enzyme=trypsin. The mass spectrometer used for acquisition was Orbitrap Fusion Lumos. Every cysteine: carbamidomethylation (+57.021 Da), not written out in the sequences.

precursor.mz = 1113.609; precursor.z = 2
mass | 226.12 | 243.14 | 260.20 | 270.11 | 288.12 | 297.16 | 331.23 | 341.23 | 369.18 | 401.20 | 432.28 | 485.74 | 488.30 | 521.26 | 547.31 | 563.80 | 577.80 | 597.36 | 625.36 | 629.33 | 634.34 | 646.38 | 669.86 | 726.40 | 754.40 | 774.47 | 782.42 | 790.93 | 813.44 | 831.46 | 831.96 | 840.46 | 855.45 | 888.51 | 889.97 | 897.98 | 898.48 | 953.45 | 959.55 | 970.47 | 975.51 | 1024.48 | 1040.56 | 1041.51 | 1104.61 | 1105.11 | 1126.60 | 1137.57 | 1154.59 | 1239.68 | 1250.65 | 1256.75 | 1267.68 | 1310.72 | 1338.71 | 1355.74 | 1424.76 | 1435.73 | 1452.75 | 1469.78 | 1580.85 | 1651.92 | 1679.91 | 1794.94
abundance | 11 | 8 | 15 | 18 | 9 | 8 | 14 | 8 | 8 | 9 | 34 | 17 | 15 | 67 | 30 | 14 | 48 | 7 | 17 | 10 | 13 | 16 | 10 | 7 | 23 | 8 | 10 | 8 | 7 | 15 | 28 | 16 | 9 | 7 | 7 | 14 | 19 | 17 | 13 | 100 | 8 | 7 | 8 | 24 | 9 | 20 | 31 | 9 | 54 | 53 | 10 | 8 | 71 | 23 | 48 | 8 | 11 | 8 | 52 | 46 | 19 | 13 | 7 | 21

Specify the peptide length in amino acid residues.
Length: 20 residues.

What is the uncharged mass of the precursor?
That works out to 2225.203 Da: (m/z − 1.00728) × 2.

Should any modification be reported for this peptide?
None to report.

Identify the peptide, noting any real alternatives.
RAIFHETDALIANKVDTALK (99%)

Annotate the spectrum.
970.47 = b8+, 1267.68 = b11+, 1154.59 = b10+, 1239.68 = a11+, 1452.75 = b13+, 1338.71 = b12+, 577.80 = b10++, 432.28 = y4+, 1126.60 = a10+, 547.31 = y5+, 831.96 = b15-NH3++, 1041.51 = b9+, 754.40 = b6+, 1310.72 = a12+, 1794.94 = b16+, 1105.11 = p-NH3++, 898.48 = b16++ M+1, 1580.85 = b14+, 270.11 = TDA-H2O internal, 953.45 = b8-NH3+, 625.36 = b5+, 646.38 = y6+, 840.46 = b15++, 831.46 = b15-H2O++, 488.30 = b4+, 260.20 = y2+, 897.98 = b16++, 331.23 = y3+, 1651.92 = a15+, 634.34 = b11++, 959.55 = y9+, 1424.76 = a13+, 669.86 = b12++, 1250.65 = b11-NH3+, 782.42 = b14-NH3++, 1104.61 = p-H2O++, 1137.57 = b10-NH3+, 855.45 = b7+, 288.12 = TDA internal, 401.20 = TDAL internal, 243.14 = NK internal, 1256.75 = y12+, 975.51 = b18-NH3++, 341.23 = b3+, 1435.73 = b13-NH3+, 790.93 = b14++, 774.47 = y7+, 1040.56 = b19++, 597.36 = a5+, 1024.48 = b9-NH3+, 1679.91 = b15+, 726.40 = a6+, 888.51 = y8+

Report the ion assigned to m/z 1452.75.
m/z 1452.75 corresponds to b13+, i.e. the first 13 residues (RAIFHETDALIAN), charge 1+.

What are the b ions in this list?
b3, b4, b5, b6, b7, b8, b9, b10, b11, b12, b13, b14, b15, b16 and b19.